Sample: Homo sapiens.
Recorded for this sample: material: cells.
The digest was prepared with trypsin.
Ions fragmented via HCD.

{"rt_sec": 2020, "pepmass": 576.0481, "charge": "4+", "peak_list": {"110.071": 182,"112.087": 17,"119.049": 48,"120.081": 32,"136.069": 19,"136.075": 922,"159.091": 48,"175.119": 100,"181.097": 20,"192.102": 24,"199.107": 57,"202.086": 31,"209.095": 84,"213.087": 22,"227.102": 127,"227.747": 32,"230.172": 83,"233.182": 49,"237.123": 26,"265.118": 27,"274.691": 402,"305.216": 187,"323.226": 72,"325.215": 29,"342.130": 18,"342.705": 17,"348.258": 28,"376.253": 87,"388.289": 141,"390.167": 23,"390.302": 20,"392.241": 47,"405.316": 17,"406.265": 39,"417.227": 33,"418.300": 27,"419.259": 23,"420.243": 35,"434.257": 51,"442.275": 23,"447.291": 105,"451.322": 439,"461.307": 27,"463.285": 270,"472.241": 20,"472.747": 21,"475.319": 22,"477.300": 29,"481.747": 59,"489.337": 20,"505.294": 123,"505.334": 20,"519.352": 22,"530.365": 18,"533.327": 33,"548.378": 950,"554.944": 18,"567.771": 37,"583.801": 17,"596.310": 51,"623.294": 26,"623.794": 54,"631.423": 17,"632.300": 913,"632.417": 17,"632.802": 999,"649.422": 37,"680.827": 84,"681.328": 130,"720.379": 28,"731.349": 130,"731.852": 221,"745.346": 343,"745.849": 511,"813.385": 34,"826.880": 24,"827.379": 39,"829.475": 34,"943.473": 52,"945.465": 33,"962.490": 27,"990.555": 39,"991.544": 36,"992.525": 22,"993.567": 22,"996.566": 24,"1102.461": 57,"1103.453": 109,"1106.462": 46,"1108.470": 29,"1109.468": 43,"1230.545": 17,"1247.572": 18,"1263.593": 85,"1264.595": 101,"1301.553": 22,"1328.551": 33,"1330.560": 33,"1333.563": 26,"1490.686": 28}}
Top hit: (+304.21)-NREEEWDPEYTPK(+304.21), probability 99%
Formula: C90[13C]14H155N21[15N]4O33
Share of listed intensity explained: 68%
Backbone bonds with an ion: 9 of 12
Source protein: Thyroid hormone receptor-associated protein 3 (THRAP3, Q9Y2W1)
Measured neutral mass: 2300.163 Da
Ion assignments:
- immonium R-NH3, 112.087
- immonium Y, 136.075
- immonium W, 159.091
- int TP-H2O, 181.097
- int TP, 199.107
- int DP, 213.087
- int PE, 227.102
- int YT-CO, 237.123
- int YT, 265.118
- y2^2, 274.691
- whole tag, 305.216
- y3^2, 325.215
- int DPE, 342.130
- int PEY, 390.167
- b4^2, 417.227
- b1, 419.259
- y1, 451.322
- b5-H2O^2, 472.747
- b5^2, 481.747
- y2-H2O, 530.365
- y2, 548.378
- b7-H2O^2, 623.294
- b7-NH3^2, 623.794
- b7^2, 632.300
- b7^2 13C, 632.802
- y3, 649.422
- b8^2, 680.827
- b8^2 13C, 681.328
- b9^2, 745.346
- b9^2 13C, 745.849
- b10^2, 826.880
- b10^2 13C, 827.379
- b5-NH3, 945.465
- b5, 962.490
- b7, 1263.593
- b7 13C, 1264.595